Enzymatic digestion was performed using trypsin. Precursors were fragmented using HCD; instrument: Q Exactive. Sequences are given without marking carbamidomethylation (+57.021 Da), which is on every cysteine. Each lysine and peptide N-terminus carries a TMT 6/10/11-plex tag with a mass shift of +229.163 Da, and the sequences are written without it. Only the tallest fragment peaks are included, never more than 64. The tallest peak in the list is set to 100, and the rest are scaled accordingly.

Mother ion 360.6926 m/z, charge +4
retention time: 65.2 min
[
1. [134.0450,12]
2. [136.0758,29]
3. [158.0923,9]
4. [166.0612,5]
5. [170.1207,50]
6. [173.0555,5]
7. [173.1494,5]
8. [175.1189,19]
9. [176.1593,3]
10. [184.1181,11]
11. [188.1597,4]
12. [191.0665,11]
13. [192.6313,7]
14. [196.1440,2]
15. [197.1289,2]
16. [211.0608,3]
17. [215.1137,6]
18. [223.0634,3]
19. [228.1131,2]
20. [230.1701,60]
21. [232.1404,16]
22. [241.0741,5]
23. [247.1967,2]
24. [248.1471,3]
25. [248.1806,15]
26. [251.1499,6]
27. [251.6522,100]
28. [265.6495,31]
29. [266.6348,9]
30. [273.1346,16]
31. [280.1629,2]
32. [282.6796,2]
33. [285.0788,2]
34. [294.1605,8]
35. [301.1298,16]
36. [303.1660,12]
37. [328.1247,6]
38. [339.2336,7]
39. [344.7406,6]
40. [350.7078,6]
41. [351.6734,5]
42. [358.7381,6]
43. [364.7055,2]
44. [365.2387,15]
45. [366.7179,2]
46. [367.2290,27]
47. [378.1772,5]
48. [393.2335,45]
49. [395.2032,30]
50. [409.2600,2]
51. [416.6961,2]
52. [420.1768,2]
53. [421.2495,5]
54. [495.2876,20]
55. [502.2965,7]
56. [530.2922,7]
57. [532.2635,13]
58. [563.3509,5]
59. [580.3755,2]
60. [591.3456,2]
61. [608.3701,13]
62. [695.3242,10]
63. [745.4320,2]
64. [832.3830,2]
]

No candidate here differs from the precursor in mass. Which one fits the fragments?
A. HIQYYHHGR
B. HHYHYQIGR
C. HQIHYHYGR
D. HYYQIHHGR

The answer is C.

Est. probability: 99%
Ions assigned:
175.1189 y1
232.1404 y2
395.2032 y3
532.2635 y4
266.6348 y4 2+
695.3242 y5
832.3830 y6
416.6961 y6 2+
367.2290 b1
184.1181 b1 2+
495.2876 b2
248.1471 b2 2+
608.3701 b3
745.4320 b4
158.0923 y1-NH3
215.1137 y2-NH3
378.1772 y3-NH3
591.3456 b3-NH3
364.7055 b4-NH3 2+
339.2336 a1
580.3755 a3
136.0758 immonium Y
230.1701 tag ion